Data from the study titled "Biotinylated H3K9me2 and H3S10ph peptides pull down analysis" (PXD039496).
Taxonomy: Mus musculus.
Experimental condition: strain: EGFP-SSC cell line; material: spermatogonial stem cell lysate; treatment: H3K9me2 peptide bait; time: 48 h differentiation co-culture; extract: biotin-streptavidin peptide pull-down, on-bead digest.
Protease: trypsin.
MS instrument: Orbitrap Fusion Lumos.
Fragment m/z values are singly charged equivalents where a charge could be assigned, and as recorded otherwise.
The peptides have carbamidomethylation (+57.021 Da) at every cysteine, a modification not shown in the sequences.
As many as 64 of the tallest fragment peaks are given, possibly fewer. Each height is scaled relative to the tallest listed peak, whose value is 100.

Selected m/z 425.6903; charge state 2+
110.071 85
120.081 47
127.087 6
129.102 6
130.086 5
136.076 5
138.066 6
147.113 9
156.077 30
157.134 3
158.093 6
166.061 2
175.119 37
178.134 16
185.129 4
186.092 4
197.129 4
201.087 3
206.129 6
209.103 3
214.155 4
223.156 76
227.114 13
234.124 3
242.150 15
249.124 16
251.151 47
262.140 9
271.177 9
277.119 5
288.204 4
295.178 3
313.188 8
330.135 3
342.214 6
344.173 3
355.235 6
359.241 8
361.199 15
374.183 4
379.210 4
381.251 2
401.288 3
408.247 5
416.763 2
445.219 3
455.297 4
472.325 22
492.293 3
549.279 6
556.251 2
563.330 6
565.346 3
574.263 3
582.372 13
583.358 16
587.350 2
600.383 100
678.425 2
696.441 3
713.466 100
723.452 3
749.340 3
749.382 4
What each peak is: 156.077 y1, 227.114 y2, 374.183 y3, 445.219 y4, 574.263 y5, 277.119 b2, 138.066 y1-18, 209.103 y2-18, 556.251 y5-18, 249.124 a2, 110.071 immonium H, 120.081 immonium F
Leading candidate: FEEAFAH
Estimated probability: 75%
Neutral mass: 849.366 Da